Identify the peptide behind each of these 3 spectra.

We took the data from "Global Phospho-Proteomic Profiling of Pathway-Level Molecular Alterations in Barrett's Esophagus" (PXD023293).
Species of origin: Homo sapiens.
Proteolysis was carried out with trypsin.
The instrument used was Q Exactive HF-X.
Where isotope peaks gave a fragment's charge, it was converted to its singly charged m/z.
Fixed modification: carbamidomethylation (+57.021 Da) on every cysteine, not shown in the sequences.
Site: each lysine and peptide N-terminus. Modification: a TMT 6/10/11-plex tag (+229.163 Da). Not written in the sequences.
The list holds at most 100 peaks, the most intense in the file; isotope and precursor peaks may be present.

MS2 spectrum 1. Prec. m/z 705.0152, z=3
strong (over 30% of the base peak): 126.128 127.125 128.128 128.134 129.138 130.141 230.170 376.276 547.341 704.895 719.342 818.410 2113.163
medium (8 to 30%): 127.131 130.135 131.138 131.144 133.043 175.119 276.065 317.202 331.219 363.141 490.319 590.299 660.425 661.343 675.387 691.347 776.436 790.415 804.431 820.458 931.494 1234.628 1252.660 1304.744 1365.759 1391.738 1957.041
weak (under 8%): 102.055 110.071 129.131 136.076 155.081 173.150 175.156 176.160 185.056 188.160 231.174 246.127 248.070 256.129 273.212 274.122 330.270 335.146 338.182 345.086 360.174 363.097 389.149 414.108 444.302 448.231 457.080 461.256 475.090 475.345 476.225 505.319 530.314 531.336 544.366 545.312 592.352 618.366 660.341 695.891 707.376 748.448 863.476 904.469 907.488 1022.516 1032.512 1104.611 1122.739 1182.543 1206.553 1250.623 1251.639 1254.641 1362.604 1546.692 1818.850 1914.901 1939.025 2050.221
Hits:
#1 SGSEEVLCDSCIGNK: confident
PTMs: only the fixed ones; Elemental formula: C80[13C]8H147N21[15N]2O32S2; Organism: Homo sapiens; Order not shown by the fragments: G2-S3
Peak identities: reporter = 128.134 | reporter = 127.125 | cleaved tag = 230.170 | y3 = 547.341 | b5 = 719.342 | b6 = 818.410 | reporter = 128.128 | reporter = 129.138 | reporter = 130.141 | y1 = 376.276 | reporter = 126.128 | reporter = 131.144 | b7 = 931.494 | reporter = 127.131 | reporter = 130.135 | y4 = 660.425 | imm. C(cam) = 133.043 | reporter = 131.138 | y2 = 490.319 | b4 = 590.299 | a6 = 790.415 | a5 = 691.347 | b1 = 317.202 | y5 = 820.458 | imm. E = 102.055 | int. CDS-H2O = 345.086 | int. CDS = 363.097 | cleaved tag isotope = 231.174 | int. LCD = 389.149 | b9 = 1206.553 | y7 = 1022.516 | y6 = 907.488 | y3-NH3 = 530.314 | y8 = 1182.543 | reporter = 129.131 | b3 = 461.256

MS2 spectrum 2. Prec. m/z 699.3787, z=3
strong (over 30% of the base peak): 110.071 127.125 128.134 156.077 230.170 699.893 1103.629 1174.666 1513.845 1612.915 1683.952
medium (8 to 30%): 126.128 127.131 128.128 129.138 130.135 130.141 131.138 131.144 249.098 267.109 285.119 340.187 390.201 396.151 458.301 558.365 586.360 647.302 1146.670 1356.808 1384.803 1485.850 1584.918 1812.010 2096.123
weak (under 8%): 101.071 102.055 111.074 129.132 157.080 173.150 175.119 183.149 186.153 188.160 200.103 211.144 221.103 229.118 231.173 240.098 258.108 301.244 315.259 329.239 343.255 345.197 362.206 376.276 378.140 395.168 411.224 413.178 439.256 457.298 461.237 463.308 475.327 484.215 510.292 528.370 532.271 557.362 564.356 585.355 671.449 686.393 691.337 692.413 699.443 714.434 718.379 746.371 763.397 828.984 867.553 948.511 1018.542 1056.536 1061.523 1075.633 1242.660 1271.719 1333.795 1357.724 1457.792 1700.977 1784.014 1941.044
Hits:
#1 CAADVKAPLEVAQEH: confident
PTMs: only the fixed ones; Elemental formula: C85[13C]8H152N22[15N]2O28S; Organism: Homo sapiens; Order not shown by the fragments: none
Peak identities: b10 = 1513.845 | y1 = 156.077 | b7 = 1174.666 | reporter = 128.134 | imm. H = 110.071 | reporter = 127.125 | b6 = 1103.629 | b11 = 1612.915 | cleaved tag = 230.170 | b12 = 1683.952 | b9 = 1384.803 | b4 = 647.302 | y2-H2O = 267.109 | reporter = 128.128 | reporter = 126.128 | reporter = 130.141 | a10 = 1485.850 | reporter = 127.131 | reporter = 131.144 | reporter = 130.135 | p = 2096.123 | reporter = 129.138 | y2 = 285.119 | reporter = 131.138 | a7 = 1146.670 | a9 = 1356.808 | b13 = 1812.010 | y3-NH3 = 396.151 | int. PLE = 340.187 | b1 = 390.201 | a11 = 1584.918 | imm. Q = 101.071 | b8 = 1271.719 | b14 = 1941.044 | y4 = 484.215 | b3 = 532.271 | b2 = 461.237 | b5 = 746.371 | y1 isotope = 157.080 | a6 = 1075.633 | imm. E = 102.055 | a13 = 1784.014 | a1 = 362.206 | int. AQ = 200.103 | int. PL = 211.144 | y3-H2O = 395.168 | int. PL-CO = 183.149 | cleaved tag isotope = 231.173 | int. QE = 258.108 | y3 = 413.178 | reporter = 129.132 | int. PLEV = 439.256 | int. QE-H2O = 240.098 | int. APLE = 411.224 | int. VKA = 528.370 | a5 = 718.379 | imm. H isotope = 111.074 | int. EV = 229.118 | int. PLEVA = 510.292

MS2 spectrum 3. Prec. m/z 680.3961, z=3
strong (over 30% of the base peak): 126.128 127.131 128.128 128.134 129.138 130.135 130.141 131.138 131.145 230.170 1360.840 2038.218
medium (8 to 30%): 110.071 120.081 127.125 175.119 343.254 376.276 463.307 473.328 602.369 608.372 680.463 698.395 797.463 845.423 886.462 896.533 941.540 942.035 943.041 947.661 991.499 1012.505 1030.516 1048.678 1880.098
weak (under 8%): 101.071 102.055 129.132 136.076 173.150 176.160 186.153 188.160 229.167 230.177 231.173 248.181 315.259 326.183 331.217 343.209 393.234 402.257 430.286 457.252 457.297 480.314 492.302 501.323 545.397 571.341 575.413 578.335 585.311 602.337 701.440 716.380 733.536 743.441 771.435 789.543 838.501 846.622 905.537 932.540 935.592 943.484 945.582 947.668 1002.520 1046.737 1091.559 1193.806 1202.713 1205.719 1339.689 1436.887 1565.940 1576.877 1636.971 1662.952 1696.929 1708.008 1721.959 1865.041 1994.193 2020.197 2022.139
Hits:
#1 INNFSADIKDSK: confident
PTMs: only the fixed ones; Elemental formula: C82[13C]12H154N19[15N]3O27; Organism: Homo sapiens; Order not shown by the fragments: F4-D7
Peak identities: reporter = 131.145 | reporter = 128.128 | reporter = 130.141 | reporter = 126.128 | cleaved tag = 230.170 | reporter = 131.138 | reporter = 127.131 | reporter = 128.134 | reporter = 130.135 | reporter = 129.138 | reporter = 127.125 | y5 = 1048.678 | y1 = 376.276 | b7 = 991.499 | imm. F = 120.081 | y2 = 463.307 | b1 = 343.254 | a1 = 315.259 | y11 = 1696.929 | reporter = 129.132 | b10 = 1576.877 | b2 = 457.297 | cleaved tag isotope = 231.173 | y4 = 935.592 | y3 = 578.335 | b3 = 571.341